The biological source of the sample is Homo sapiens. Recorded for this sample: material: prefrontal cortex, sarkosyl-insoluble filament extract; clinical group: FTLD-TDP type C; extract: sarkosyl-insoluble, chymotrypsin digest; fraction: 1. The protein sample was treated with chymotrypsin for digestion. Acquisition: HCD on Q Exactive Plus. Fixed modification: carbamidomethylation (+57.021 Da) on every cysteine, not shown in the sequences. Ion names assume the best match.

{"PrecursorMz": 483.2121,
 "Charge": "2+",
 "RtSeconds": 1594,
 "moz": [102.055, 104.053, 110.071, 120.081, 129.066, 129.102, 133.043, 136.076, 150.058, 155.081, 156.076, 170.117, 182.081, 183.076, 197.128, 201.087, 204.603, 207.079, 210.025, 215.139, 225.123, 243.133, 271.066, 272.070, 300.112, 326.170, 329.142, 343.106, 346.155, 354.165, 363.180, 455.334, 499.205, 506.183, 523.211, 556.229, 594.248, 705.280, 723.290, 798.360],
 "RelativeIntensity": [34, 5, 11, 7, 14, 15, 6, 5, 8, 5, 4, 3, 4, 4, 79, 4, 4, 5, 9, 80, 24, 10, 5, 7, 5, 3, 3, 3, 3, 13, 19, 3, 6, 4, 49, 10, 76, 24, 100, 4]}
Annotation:
| m/z | ion |
|---|---|
| 150.06 | y1 +M |
| 207.08 | y2 +G |
| 363.18 | y3 +R |
| 523.21 | y4 +C |
| 594.25 | y5 +A |
| 723.29 | y6 +E |
| 243.13 | b2 +EI |
| 346.16 | y3-NH3 |
| 506.18 | y4-NH3 |
| 705.28 | y6-H2O |
| 225.12 | b2-H2O |
| 354.17 | b3-H2O |
| 798.36 | b7-H2O |
| 102.06 | a1 |
| 215.14 | a2 |
| 183.08 | EA-H2O internal |
| 201.09 | EA internal |
| 104.05 | immonium M |
| 133.04 | immonium C(cam) |
Likeliest peptide: EIEACRGM, 0.99
PTMs: only the fixed ones
Elemental formula: C37H64N12O14S2
Calculated monoisotopic mass: 964.4106 Da
Mass error: -1.0 ppm
Bond coverage: 6 of 7
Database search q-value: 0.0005
Source protein: Neurofilament light polypeptide (NEFL, P07196)
Protein's organism: Homo sapiens
Precursor neutral mass: 964.410 Da